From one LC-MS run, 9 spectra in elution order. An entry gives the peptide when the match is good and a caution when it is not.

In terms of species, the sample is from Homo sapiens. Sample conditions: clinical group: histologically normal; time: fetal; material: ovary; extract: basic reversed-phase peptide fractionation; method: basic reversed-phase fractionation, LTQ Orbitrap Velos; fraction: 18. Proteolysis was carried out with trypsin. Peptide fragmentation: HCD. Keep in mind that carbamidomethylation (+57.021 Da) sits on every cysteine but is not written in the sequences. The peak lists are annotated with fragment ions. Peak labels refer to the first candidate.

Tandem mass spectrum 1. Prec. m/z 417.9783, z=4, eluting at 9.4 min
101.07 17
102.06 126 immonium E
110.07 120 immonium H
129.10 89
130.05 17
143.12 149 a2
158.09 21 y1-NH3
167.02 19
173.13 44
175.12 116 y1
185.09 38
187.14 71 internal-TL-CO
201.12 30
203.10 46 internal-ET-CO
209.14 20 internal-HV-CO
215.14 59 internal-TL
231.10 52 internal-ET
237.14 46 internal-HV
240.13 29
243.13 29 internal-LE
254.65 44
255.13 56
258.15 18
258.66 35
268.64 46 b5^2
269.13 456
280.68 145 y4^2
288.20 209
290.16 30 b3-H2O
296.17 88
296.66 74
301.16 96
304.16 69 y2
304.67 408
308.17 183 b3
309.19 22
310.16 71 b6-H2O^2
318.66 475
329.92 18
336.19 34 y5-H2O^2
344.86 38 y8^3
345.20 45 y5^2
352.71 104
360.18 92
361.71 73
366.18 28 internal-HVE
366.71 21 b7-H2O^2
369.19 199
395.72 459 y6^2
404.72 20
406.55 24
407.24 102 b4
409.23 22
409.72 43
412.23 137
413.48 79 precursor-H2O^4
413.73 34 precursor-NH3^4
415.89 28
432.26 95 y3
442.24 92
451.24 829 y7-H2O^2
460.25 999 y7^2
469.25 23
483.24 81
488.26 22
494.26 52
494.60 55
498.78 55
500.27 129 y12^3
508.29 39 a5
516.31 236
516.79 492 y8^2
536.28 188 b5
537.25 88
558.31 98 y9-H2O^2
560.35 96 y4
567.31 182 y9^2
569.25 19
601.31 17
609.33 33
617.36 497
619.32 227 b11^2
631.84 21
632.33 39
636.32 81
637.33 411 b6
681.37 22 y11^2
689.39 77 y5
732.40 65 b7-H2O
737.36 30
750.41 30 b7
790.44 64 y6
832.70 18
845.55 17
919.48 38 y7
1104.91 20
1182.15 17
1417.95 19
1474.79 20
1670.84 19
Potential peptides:
1. GIHVETLETEKKER: high, 99%

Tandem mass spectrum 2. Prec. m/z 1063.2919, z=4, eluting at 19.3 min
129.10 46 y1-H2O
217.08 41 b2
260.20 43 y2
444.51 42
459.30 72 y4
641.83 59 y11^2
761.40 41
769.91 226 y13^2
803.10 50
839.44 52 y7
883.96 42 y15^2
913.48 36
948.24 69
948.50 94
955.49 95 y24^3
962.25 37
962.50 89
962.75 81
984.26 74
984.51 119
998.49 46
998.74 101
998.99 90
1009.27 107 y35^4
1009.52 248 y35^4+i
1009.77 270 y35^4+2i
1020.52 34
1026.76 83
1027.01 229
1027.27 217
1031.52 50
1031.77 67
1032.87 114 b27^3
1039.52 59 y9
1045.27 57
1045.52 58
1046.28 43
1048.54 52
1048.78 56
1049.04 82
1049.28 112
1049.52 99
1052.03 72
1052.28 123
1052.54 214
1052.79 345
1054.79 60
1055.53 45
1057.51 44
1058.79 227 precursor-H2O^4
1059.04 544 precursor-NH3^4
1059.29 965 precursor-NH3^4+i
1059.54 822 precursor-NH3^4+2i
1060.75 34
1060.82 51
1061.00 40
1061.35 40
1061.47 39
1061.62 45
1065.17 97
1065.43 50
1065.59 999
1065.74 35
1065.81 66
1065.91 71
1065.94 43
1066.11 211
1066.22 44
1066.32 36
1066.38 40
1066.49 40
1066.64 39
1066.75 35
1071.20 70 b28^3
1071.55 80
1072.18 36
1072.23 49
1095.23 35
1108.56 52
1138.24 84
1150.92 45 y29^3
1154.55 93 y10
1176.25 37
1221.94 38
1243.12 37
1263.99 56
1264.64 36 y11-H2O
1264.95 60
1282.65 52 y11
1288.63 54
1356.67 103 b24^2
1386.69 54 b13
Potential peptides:
1. SETSGPQIKELTDEEAERLQLEIDQKKDAENHEAQLK: fairly high, 90%

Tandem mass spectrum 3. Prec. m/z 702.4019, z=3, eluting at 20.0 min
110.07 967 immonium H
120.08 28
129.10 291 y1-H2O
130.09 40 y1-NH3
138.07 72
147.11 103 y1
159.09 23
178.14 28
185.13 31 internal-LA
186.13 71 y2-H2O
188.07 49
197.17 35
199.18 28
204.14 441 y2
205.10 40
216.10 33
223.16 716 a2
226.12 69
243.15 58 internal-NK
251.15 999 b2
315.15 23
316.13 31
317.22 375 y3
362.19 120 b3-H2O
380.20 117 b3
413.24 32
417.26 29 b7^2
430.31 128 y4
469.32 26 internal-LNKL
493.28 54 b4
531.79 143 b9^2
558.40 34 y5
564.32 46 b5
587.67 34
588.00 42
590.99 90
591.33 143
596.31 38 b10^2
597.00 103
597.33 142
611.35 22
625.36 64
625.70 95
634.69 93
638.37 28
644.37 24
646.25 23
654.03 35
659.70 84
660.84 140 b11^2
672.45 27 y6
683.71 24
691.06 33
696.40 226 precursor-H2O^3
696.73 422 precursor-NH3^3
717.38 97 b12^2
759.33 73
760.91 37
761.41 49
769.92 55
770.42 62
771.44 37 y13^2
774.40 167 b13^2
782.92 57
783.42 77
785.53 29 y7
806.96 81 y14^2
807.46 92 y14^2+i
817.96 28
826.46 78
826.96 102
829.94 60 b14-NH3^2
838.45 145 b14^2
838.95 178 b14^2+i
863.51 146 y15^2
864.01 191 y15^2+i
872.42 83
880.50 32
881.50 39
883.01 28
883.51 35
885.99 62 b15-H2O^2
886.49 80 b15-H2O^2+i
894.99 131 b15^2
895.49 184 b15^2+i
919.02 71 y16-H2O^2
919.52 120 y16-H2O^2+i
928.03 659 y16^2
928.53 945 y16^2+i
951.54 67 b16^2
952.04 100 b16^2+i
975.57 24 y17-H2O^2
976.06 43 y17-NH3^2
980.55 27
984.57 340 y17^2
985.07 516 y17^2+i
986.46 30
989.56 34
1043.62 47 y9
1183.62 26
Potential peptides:
1. HLQ(deam)LAIRNDEELNKLLGK: high, 99%

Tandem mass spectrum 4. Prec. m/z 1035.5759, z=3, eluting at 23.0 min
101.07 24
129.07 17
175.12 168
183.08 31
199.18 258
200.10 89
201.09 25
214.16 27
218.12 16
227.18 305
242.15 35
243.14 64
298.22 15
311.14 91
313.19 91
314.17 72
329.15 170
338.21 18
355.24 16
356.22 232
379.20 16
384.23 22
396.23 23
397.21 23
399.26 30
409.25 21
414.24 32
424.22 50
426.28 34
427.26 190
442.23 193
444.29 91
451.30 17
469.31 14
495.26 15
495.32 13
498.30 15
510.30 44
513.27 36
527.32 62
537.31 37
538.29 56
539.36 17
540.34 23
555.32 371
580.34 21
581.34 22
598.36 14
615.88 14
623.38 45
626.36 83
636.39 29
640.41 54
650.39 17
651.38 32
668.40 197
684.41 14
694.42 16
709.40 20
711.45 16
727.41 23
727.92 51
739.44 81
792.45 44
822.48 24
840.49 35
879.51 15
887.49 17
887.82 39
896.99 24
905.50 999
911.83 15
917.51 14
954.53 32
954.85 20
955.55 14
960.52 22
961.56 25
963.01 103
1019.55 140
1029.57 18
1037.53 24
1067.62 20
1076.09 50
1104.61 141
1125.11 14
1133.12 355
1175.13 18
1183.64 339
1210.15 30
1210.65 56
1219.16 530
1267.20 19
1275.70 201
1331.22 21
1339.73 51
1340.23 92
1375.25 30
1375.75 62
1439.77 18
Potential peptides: no peptide assigned

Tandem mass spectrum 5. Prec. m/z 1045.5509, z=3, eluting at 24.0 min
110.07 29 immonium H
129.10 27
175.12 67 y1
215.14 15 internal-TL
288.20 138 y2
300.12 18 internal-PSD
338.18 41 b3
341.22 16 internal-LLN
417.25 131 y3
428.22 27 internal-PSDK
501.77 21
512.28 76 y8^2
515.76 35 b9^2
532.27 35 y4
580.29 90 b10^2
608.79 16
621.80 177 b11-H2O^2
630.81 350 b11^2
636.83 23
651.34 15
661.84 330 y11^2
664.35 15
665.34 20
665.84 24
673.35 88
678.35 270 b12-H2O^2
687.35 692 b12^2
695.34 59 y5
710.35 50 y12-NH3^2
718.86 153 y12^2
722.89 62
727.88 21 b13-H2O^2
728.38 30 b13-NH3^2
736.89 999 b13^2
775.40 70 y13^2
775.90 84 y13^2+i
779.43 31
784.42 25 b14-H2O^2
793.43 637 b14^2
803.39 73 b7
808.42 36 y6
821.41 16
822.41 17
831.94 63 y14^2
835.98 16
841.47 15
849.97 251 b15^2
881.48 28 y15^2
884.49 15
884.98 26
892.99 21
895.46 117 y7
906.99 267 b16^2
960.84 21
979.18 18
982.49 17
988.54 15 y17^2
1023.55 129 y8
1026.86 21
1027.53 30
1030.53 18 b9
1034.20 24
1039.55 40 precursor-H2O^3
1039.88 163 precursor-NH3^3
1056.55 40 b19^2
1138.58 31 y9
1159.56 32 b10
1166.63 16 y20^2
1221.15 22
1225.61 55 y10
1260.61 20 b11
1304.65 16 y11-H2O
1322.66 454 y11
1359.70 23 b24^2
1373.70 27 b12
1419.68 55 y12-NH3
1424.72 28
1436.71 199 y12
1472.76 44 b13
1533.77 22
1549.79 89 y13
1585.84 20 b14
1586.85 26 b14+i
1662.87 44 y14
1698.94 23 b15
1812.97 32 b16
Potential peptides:
1. SLHHRGDNLETLVLLNPSDKSLYDELR: high, 99%

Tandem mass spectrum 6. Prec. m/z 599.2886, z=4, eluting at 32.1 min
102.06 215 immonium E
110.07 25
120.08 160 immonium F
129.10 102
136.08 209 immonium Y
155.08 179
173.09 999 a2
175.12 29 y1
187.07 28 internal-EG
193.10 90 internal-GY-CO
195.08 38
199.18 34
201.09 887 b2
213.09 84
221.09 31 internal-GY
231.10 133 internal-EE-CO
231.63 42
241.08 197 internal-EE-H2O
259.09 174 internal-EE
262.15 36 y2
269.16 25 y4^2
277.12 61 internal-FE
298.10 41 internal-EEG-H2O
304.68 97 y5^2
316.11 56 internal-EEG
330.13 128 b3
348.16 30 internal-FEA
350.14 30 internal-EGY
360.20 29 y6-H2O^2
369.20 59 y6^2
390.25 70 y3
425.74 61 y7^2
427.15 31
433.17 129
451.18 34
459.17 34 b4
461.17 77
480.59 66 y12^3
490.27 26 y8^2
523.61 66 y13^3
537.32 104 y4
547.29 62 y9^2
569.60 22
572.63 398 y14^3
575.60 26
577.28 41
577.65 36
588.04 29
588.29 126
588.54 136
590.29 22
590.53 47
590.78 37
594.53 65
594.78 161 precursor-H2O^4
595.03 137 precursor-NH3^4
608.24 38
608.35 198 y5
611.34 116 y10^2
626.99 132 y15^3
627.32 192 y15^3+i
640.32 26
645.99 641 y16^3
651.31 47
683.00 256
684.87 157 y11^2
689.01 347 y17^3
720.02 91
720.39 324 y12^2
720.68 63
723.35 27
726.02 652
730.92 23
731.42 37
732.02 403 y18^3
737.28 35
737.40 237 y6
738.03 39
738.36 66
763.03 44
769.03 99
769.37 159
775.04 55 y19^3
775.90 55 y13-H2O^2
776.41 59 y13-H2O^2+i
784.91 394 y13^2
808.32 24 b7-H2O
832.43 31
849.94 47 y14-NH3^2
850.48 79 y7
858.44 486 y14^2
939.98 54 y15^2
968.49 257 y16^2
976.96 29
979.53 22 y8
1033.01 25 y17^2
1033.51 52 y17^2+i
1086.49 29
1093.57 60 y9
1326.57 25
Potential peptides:
1. AEEEGYFEAFKNELEAFKSR: high, 99%

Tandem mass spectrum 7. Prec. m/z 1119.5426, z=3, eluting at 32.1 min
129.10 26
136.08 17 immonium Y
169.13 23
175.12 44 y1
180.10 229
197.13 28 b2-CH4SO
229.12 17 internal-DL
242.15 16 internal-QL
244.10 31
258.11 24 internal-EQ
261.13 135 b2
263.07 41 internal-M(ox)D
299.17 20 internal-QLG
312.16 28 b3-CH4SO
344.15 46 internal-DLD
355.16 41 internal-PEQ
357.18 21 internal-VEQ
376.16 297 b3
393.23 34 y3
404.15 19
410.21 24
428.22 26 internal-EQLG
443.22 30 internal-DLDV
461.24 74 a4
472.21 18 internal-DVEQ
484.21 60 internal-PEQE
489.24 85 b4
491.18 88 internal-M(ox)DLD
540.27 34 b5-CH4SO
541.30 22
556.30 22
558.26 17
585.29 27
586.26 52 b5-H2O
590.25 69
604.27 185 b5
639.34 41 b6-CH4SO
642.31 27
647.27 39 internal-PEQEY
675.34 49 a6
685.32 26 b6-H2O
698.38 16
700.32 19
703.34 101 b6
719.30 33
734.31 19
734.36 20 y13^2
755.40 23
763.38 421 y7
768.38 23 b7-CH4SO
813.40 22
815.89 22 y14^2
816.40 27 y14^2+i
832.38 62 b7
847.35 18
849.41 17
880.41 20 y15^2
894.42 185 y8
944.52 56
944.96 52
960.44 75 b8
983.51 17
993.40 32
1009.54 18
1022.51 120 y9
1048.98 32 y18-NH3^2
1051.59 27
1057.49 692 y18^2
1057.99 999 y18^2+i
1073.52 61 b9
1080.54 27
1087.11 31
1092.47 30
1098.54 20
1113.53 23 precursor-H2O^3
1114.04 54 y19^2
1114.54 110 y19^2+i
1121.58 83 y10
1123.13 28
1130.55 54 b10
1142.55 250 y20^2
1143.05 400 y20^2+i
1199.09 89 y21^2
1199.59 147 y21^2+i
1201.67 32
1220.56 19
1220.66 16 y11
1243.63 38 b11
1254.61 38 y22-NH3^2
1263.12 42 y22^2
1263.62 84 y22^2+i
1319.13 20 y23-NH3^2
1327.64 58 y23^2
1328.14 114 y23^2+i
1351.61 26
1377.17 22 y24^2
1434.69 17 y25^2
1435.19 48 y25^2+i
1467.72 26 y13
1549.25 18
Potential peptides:
1. LM(ox)DLDVEQLGIPEQEYSCVVKMPSGEFAR: high, 99%

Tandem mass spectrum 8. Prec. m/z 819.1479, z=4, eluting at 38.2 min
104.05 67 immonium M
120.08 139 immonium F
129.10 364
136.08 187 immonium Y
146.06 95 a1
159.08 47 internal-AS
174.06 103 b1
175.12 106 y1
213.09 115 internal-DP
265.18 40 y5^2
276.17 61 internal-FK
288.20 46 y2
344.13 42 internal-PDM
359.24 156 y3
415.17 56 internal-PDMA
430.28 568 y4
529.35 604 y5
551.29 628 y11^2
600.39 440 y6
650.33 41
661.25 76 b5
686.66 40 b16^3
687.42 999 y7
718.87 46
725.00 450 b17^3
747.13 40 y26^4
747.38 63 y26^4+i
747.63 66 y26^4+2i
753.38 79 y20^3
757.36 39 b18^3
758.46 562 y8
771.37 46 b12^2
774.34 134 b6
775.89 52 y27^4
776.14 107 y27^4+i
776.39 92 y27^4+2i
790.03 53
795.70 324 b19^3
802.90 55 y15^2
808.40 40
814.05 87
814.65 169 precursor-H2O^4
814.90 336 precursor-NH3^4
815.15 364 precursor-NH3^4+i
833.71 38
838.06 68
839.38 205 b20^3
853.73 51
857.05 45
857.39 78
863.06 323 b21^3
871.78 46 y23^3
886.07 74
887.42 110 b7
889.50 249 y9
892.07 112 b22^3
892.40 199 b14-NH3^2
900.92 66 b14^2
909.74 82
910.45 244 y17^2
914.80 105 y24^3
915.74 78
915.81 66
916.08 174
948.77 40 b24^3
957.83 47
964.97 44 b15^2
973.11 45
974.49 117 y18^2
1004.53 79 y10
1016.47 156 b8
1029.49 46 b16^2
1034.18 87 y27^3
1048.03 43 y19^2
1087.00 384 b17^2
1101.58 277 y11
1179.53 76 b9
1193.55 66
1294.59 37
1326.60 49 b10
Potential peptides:
1. (ac)-MDDKELIEYFKSQMKEDPDMASAVAAIR: high, 99%

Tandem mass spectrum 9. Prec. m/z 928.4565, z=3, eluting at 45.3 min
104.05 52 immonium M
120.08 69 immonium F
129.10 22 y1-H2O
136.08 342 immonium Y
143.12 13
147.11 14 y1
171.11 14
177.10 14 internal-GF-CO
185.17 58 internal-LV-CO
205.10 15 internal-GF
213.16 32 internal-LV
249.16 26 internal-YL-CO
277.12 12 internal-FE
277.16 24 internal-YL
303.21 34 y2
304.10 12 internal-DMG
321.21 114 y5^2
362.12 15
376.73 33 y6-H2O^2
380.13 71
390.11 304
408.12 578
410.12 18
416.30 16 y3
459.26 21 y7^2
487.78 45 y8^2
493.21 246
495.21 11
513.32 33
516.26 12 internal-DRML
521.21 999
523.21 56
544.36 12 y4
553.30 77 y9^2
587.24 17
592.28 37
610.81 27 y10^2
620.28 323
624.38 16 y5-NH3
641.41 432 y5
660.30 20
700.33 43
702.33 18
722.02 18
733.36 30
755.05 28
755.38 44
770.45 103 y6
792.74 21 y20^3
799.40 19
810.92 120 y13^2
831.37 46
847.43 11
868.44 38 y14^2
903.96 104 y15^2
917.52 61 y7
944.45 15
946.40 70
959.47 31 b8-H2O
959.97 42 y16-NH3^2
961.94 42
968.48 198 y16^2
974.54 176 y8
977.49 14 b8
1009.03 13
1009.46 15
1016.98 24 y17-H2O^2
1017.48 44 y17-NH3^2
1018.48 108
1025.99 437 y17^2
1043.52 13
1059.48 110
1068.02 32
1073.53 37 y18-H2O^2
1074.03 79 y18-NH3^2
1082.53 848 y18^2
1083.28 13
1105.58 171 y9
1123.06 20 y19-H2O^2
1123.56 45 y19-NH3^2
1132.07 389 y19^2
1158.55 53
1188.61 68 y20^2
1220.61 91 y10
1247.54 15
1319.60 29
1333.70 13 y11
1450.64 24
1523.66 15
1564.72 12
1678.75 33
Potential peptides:
1. (ac)-TTYLVLDEADRMLDMGFEPQIRK: fairly high, 90%